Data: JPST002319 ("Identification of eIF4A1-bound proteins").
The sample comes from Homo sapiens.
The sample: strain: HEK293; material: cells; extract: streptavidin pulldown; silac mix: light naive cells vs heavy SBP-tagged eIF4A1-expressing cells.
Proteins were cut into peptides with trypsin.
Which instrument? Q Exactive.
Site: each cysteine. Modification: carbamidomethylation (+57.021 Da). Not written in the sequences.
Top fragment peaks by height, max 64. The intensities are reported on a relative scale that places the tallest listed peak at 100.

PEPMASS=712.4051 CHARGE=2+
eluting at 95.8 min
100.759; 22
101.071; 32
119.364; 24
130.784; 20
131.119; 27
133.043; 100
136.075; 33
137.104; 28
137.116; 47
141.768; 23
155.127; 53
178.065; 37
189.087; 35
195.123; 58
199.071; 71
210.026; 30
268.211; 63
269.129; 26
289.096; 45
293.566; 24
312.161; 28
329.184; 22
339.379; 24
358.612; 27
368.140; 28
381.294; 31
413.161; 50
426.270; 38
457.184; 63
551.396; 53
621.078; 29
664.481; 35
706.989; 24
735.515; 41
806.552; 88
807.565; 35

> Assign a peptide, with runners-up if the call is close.
ESLCQAALGLILK[Label:13C(6)15N(2)] (0.99)

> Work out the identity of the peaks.
imm. Q at 101.071; imm. C(cam) at 133.043; y1-18 at 137.116; y1 at 155.127; a2 at 189.087; b2-18 at 199.071; y2 at 268.211; y3 at 381.294; y5 at 551.396; y6 at 664.481; y7 at 735.515; y8 at 806.552

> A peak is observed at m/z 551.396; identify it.
You are looking at y5 at m/z 551.396, which corresponds to the last 5 residues (GLILK), charge 1+.